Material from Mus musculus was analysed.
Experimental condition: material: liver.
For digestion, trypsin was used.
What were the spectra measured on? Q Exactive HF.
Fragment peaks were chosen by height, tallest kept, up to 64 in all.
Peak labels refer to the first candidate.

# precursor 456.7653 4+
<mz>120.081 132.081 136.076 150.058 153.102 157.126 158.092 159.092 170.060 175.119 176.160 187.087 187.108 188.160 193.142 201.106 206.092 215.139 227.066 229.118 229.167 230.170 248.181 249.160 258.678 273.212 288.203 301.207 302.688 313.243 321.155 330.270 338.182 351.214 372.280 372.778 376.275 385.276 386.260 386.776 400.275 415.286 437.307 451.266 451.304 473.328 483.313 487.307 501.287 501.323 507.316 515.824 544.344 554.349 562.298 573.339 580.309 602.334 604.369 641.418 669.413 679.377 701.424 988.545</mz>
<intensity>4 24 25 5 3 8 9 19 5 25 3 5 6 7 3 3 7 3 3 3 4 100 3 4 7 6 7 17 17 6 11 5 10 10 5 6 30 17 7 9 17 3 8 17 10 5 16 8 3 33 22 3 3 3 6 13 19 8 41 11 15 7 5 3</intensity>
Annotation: y1 +R 175.119, y2 +Y 338.182, y3 +L 451.266, y4 +E 580.309, y5 +V 679.377, b2 +(+229.16)-KW 544.344, b3++ +K(+229.16) 451.304, b3+++ 301.207, b4++ +E 515.824, b5++ +D 573.339, y1-NH3 158.092, y2-NH3 321.155, y4-H2O 562.298, b4-NH3++ 507.316, a1 330.270, int. K(+229.16)ED 602.334, imm(Y) 136.076, imm(W) 159.092, tag ion 230.170
Best candidate: (+229.16)-KWK(+229.16)EDVELYR (0.60) or K(+229.16)WK(+229.16)EDVELYR (0.35)
Protein match: Apolipoprotein A-I (Apoa1, Q00623)
Taxon: Mus musculus
Observed mass: 1823.032 Da